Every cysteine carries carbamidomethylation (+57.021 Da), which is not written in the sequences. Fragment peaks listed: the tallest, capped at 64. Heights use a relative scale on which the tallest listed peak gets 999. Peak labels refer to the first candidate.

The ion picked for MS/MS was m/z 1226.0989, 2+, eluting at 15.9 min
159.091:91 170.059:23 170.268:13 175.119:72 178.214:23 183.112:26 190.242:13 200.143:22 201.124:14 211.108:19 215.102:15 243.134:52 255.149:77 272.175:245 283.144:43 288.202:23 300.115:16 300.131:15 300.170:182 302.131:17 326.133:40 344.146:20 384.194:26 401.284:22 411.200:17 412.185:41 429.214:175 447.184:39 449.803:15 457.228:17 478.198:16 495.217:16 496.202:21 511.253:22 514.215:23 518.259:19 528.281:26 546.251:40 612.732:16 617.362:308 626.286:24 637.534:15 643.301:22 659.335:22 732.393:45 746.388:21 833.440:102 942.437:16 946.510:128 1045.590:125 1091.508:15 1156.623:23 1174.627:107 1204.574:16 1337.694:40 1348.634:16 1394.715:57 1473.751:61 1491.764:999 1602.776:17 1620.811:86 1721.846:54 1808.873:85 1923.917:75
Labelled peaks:
- 175.119: y1 +R
- 288.202: y2 +I
- 401.284: y3 +I
- 617.362: y5 +SE
- 732.393: y6 +D
- 833.440: y7 +T
- 946.510: y8 +L
- 1045.590: y9 +V
- 1174.627: y10 +E
- 1337.694: y11 +Y
- 1394.715: y12 +G
- 1491.764: y13 +P
- 746.388: y13++
- 1620.811: y14 +E
- 1721.846: y15 +T
- 1808.873: y16 +S
- 1923.917: y17 +D
- 300.170: b2 +WL
- 429.214: b3 +E
- 528.281: b4 +V
- 643.301: b5 +D
- 1156.623: y10-H2O
- 1473.751: y13-H2O
- 411.200: b3-H2O
- 272.175: a2
- 215.102: VD internal
- 243.134: LE internal
- 326.133: EVD-H2O internal
- 344.146: EVD internal
- 447.184: EPGY internal
- 457.228: LEVD internal
- 659.335: PGYEVL internal
- 159.091: imm. W
Top hit: WLEVDSTEPGYEVLTDSEIIR
Match confidence: confident
Calculated mass: 2450.1853 Da
Matched intensity: 83%
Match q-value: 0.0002
Order not shown by the fragments: W1-L2, S17-E18

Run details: Peptides were generated by digestion with trypsin. MS instrument: Orbitrap Fusion Lumos.